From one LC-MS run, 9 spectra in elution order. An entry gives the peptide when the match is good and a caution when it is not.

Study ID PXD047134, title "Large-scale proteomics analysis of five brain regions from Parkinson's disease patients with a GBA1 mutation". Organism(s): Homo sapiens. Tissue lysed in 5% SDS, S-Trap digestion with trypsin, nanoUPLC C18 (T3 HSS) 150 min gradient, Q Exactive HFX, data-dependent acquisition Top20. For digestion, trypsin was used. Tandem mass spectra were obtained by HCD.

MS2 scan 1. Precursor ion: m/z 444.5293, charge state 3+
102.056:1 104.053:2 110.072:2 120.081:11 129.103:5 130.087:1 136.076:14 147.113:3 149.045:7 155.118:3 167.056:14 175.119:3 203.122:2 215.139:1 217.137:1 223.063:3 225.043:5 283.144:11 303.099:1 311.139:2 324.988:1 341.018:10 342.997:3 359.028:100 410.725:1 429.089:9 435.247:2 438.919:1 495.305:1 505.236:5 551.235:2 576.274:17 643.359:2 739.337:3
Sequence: VMAGN[Deamidated]HGEDAAMK - weak
Neutral mass: 1330.566 Da
Fragment ions: 102.056 = immonium E, 104.053 = immonium M, 110.072 = immonium H, 129.103 = y(1)-H2O, 130.087 = y(1)-NH3, 147.113 = y(1), 203.122 = a(2), 551.235 = y(11)²⁺

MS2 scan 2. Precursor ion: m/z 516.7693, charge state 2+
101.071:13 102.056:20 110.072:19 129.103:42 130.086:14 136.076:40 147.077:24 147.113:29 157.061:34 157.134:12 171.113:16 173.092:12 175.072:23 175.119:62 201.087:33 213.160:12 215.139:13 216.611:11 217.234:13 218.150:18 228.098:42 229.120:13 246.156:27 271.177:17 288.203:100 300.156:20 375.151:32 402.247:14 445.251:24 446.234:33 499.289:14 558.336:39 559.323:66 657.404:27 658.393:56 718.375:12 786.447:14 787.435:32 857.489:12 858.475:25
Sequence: SSAEVIAQ[Deamidated]AR - strong
Mods: deamidation on Q8 | Formula: C42H73N13O17 | Intensity explained: 53% | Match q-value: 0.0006 | Organism: Homo sapiens | Neutral mass: 1031.524 Da
Fragment ions: 102.056 = immonium E, 147.077 = a(2), 157.061 = b(2)-H2O, 173.092 = internal AE-CO, 175.072 = b(2), 175.119 = y(1), 201.087 = internal AE, 213.160 = internal VI, 228.098 = b(3)-H2O, 229.120 = internal EV, 246.156 = y(2), 300.156 = internal AEV, 375.151 = b(4), 446.234 = y(4), 559.323 = y(5), 658.393 = y(6), 787.435 = y(7), 858.475 = y(8)

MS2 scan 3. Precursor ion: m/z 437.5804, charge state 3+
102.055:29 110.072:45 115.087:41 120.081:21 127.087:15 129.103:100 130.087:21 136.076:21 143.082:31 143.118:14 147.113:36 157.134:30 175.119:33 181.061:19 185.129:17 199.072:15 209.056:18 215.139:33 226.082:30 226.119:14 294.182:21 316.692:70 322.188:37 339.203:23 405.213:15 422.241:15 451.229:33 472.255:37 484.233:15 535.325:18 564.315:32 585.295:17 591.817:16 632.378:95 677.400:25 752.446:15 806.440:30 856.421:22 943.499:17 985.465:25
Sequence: N[Deamidated]KAMINLHIQK - very weak; alternatively NKAMIN[Deamidated]LHIQK - very weak
The fragments leave the site open.
Neutral mass: 1309.719 Da
Fragment ions for the leading candidate: 110.072 = immonium H, 129.103 = y(1)-H2O, 130.087 = y(1)-NH3, 147.113 = y(1), 226.119 = b(2)-H2O, 752.446 = y(6)

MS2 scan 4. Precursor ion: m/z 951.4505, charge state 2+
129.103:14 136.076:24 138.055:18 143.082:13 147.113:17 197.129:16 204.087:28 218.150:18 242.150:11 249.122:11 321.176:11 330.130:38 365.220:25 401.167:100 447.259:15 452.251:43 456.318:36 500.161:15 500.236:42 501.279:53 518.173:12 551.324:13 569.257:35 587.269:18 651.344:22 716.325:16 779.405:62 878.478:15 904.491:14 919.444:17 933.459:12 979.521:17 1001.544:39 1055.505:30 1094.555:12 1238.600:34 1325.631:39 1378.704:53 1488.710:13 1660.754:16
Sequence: AAVN[Deamidated]GYSGSDTVGAGFTQAK - very strong
Mods: deamidation on N4 | Formula: C81H124N22O31 | Intensity explained: 33% | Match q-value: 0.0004 | Organism: Homo sapiens | Neutral mass: 1900.886 Da
Fragment ions: 129.103 = y(1)-H2O, 136.076 = immonium Y, 143.082 = b(2), 147.113 = y(1), 218.150 = y(2), 242.150 = b(3), 447.259 = y(4), 651.344 = y(6), 779.405 = y(8), 878.478 = y(9), 979.521 = y(10), 1094.555 = y(11), 1238.600 = y(13), 1325.631 = y(14), 1488.710 = y(15), 1660.754 = y(17)

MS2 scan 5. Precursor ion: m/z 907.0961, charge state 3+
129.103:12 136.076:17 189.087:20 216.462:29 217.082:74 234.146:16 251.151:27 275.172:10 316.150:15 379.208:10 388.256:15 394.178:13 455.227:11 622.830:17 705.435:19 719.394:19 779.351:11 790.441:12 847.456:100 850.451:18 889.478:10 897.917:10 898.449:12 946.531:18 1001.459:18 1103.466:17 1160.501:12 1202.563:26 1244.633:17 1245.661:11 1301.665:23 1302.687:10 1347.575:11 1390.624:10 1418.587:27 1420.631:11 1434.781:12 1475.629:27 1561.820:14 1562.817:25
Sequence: SEVPERPNN[Deamidated]C[Carbamidomethyl]YAGPSNVGAGSLDISK - moderate; alternatively SEVPERPN[Deamidated]NC[Carbamidomethyl]YAGPSNVGAGSLDISK - very weak
The fragments leave the site open.
Organism: Homo sapiens | Neutral mass: 2718.266 Da
Fragment ions for the leading candidate: 129.103 = y(1)-H2O, 136.076 = immonium Y, 189.087 = a(2), 217.082 = b(2), 234.146 = y(2), 316.150 = b(3), 455.227 = b(8)²⁺, 622.830 = y(13)²⁺, 719.394 = y(7), 790.441 = y(8), 847.456 = y(9), 946.531 = y(10), 1202.563 = y(23)²⁺, 1244.633 = y(13), 1301.665 = y(14), 1347.575 = b(11), 1418.587 = b(12), 1475.629 = b(13)

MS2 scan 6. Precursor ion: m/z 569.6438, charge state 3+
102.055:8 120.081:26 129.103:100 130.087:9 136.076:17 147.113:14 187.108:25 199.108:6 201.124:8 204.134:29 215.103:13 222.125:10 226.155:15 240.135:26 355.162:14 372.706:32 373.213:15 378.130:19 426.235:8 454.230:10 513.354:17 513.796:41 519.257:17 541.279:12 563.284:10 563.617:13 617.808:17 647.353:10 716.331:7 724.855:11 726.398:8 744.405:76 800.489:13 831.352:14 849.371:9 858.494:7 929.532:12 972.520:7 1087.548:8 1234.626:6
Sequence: VDKITEYLCEPLRK - moderate
Neutral mass: 1705.910 Da
Fragment ions: 102.055 = immonium E, 129.103 = y(1)-H2O, 130.087 = y(1)-NH3, 136.076 = immonium Y, 147.113 = y(1), 187.108 = a(2), 215.103 = b(2), 513.354 = y(4), 617.808 = y(10)-NH3²⁺, 858.494 = y(7), 1234.626 = y(10)-NH3

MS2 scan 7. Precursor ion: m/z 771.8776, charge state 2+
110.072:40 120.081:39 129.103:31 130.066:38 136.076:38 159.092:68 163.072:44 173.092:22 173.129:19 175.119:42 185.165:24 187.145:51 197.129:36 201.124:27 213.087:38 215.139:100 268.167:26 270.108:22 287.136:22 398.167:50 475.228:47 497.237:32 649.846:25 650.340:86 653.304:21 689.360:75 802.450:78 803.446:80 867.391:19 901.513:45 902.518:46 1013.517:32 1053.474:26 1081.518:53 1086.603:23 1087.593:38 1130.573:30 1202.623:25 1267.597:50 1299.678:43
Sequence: ITAEEAISHEWISG - strong
Mods: none | Formula: C68H103N17O24 | Intensity explained: 28% | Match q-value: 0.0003 | Organism: Homo sapiens | Neutral mass: 1541.741 Da | Peptide ends: one end was not made by the enzyme
Fragment ions: 110.072 = immonium H, 159.092 = immonium W, 163.072 = y(2), 187.145 = a(2), 197.129 = b(2)-H2O, 215.139 = b(2), 268.167 = b(3)-H2O, 1081.518 = b(10), 1267.597 = b(11)

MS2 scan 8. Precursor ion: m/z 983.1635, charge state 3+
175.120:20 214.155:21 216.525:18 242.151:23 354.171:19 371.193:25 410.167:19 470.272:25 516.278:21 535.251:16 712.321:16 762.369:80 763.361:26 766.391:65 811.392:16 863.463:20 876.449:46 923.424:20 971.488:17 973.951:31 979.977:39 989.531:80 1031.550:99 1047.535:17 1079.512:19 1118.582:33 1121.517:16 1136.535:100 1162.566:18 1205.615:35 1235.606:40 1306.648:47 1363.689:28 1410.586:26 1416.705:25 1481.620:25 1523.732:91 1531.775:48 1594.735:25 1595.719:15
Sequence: SFGDKDLILPN[Deamidated]GGTPAGTSSPASSSSLLNR - strong
Mods: deamidation on N11 | Formula: C125H203N35O47 | Intensity explained: 44% | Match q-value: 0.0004 | Organism: Homo sapiens | Neutral mass: 2946.469 Da
Fragment ions: 175.120 = y(1), 516.278 = y(10)²⁺, 535.251 = b(5), 763.361 = b(7), 766.391 = y(16)²⁺, 863.463 = y(8), 876.449 = b(8), 979.977 = y(21)²⁺, 989.531 = b(9), 1031.550 = y(10), 1118.582 = y(11), 1205.615 = y(12), 1363.689 = y(14), 1416.705 = b(14), 1531.775 = y(16)

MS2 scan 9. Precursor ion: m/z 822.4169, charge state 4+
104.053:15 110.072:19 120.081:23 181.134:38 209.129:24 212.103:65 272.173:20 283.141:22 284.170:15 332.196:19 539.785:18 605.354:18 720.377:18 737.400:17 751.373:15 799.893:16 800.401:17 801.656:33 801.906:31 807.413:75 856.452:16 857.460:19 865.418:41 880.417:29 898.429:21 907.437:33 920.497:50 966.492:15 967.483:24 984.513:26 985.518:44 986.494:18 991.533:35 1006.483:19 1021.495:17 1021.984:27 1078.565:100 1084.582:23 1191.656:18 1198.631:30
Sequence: K[Hex]VADALTNAVAHVDDMPNALSALSDLHAHK - very weak
Neutral mass: 3285.638 Da
Fragment ions: 104.053 = immonium M, 110.072 = immonium H, 212.103 = internal PN, 283.141 = internal PNA, 284.170 = y(2), 539.785 = y(10)²⁺, 605.354 = y(5), 720.377 = y(6), 737.400 = y(14)²⁺, 807.413 = y(7), 898.429 = b(16)-H2O²⁺, 907.437 = b(16)²⁺, 920.497 = y(8), 966.492 = y(28)³⁺, 967.483 = y(18)²⁺, 991.533 = y(9), 1078.565 = y(10), 1191.656 = y(11), 1198.631 = b(11)-H2O